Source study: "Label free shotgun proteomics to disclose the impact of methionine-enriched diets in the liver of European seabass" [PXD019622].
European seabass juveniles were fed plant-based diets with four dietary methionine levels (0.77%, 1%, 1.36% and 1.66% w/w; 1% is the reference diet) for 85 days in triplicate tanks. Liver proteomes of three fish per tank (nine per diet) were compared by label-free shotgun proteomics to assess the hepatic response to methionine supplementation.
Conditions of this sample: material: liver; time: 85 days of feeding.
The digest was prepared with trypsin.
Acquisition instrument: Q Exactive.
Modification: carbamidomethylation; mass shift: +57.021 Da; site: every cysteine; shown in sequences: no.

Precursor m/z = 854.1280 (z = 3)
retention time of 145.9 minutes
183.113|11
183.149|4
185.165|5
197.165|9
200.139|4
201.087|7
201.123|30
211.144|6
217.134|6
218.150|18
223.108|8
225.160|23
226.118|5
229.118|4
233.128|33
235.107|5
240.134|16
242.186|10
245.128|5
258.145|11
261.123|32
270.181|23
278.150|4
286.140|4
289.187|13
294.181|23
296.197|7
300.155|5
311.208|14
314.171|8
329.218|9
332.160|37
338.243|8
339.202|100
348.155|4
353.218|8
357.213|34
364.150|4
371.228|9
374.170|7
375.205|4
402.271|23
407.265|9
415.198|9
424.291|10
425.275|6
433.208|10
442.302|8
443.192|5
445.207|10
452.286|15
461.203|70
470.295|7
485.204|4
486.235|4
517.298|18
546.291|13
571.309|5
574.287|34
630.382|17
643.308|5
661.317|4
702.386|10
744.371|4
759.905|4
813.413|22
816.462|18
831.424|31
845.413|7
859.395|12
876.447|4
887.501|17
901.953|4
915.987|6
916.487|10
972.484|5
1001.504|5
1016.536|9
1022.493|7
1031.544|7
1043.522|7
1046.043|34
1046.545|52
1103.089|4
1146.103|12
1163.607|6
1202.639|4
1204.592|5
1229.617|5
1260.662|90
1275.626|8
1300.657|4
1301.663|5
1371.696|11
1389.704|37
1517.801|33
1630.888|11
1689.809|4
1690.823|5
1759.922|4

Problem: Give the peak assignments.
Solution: 183.149 = int LP-CO, 200.139 = y2-H2O, 201.087 = int AE, 201.123 = y2-NH3, 211.144 = int LP, 217.134 = int PF-CO, 218.150 = y2, 229.118 = int LD, 233.128 = int PY-CO, 235.107 = int YA, 240.134 = int KE-H2O, 242.186 = a3, 245.128 = int PF, 258.145 = int KE, 261.123 = int PY, 270.181 = b3, 289.187 = y3, 300.155 = int DLA, 314.171 = int AEI, 329.218 = a4, 332.160 = int PYA, 339.202 = b4-H2O, 348.155 = int FEA, 353.218 = int EIK-H2O, 357.213 = b4, 364.150 = int YAE, 371.228 = int EIK, 374.170 = int EPF, 402.271 = y4, 415.198 = int WLD, 442.302 = a5, 445.207 = int PFEA, 452.286 = b5-H2O, 461.203 = int PYAE, 470.295 = b5, 486.235 = int AWLD, 517.298 = y5, 574.287 = int PYAEI, 630.382 = y6, 702.386 = int PYAEIK, 744.371 = int PFEAWL, 816.462 = y7, 887.501 = y8, 915.987 = y16(2+), 916.487 = y16(2+) iso1, 1016.536 = y9, 1046.043 = y18(2+), 1046.545 = y18(2+) iso1, 1146.103 = y20(2+), 1163.607 = y10, 1202.639 = y21(2+), 1260.662 = y11, 1371.696 = y12-H2O, 1389.704 = y12, 1517.801 = y13, 1630.888 = y14, 1759.922 = y15

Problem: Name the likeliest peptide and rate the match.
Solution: GVISLPYAEIKEPFEAWLDLAAK, very high

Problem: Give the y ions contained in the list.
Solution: y2, y3, y4, y5, y6, y7, y8, y9, y10, y11, y12, y13, y14, y15, y16, y18, y20 and y21.

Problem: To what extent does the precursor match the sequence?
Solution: Theoretical m/z 854.1281; mass error -0.1 ppm.

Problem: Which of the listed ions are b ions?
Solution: b3, b4 and b5.

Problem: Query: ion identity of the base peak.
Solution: The m/z 339.202 peak is b4-H2O, meaning the first 4 residues (GVIS), charge 1+ after loss of water.